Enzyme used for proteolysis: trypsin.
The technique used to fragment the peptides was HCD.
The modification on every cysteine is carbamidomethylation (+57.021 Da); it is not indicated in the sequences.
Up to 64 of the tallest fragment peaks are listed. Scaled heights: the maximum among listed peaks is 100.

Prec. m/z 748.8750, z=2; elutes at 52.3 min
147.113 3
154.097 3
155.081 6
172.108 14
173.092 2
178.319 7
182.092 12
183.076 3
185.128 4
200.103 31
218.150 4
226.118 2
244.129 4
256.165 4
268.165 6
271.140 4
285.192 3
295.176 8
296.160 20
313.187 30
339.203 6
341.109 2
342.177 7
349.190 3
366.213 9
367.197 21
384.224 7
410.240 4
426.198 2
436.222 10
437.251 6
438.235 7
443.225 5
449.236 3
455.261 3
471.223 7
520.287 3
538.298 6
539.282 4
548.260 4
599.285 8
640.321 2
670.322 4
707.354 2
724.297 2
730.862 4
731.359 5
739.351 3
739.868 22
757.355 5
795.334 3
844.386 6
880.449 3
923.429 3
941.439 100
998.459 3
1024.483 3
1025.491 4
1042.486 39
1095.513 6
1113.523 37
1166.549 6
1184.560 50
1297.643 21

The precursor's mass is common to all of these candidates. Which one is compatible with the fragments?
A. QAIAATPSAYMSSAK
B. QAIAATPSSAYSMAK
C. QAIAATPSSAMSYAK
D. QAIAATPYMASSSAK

B

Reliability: 99%
Labelled peaks: 147.113 y1 | 218.150 y2 | 349.190 y3 | 436.222 y4 | 599.285 y5 | 670.322 y6 | 757.355 y7 | 844.386 y8 | 941.439 y9 | 471.223 y9(2+) | 1042.486 y10 | 1113.523 y11 | 1184.560 y12 | 1297.643 y13 | 200.103 b2 | 313.187 b3 | 384.224 b4 | 455.261 b5 | 923.429 y9-H2O | 1024.483 y10-H2O | 1095.513 y11-H2O | 548.260 y11-H2O(2+) | 1166.549 y12-H2O | 640.321 y13-H2O(2+) | 182.092 b2-H2O | 183.076 b2-NH3 | 295.176 b3-H2O | 296.160 b3-NH3 | 366.213 b4-H2O | 367.197 b4-NH3 | 437.251 b5-H2O | 438.235 b5-NH3 | 538.298 b6-H2O | 539.282 b6-NH3 | 880.449 b10-H2O | 172.108 a2 | 285.192 a3 | 739.868 precursor-H2O(2+) | 155.081 internal AT-H2O | 173.092 internal AT | 185.128 internal AI | 226.118 internal AAT-H2O | 244.129 internal AAT | 256.165 internal AIA